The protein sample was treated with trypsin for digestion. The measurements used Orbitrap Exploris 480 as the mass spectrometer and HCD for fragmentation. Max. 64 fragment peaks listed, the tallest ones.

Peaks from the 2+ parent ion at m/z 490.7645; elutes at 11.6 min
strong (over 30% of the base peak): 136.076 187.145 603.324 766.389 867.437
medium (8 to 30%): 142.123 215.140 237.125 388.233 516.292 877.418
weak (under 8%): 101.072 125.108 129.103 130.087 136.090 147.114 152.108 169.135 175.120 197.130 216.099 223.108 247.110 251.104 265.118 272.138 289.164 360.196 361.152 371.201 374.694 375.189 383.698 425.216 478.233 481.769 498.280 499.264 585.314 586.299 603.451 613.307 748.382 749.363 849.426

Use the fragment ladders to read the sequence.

The precursor at m/z 490.7645, charge 2+, has a neutral mass of 979.514 Da.

y ions read from the C-terminal end; the starting point is water plus a proton (19.018):
y1 175.120: +156.102 = R
y2 289.164: +114.044 = N
y3 388.233: +99.069 = V
y4 516.292: +128.059 = Q
y5 603.324: +87.032 = S
y6 766.389: +163.065 = Y
y7 867.437: +101.048 = T
MH+ exceeds the last y ion by 113.08, corresponding to L/I

The peptide in the match is LTYSQVNR, at 979.509 Da by calculation. The mass differences alone cannot distinguish L from I.

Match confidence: very strong
Matched peaks:
101.072 immonium Q
136.076 immonium Y
175.120 y1
187.145 a2
197.130 b2-H2O
215.140 b2
216.099 int. SQ
223.108 int. YS-CO
237.125 int. TY-CO
247.110 int. TY-H2O
251.104 int. YS
265.118 int. TY
272.138 y2-NH3
289.164 y2
360.196 b3-H2O
374.694 y6-H2O^2
375.189 y6-NH3^2
383.698 y6^2
388.233 y3
425.216 y7-H2O^2
478.233 int. YSQV
498.280 y4-H2O
499.264 y4-NH3
516.292 y4
585.314 y5-H2O
586.299 y5-NH3
603.324 y5
748.382 y6-H2O
749.363 y6-NH3
766.389 y6
849.426 y7-H2O
867.437 y7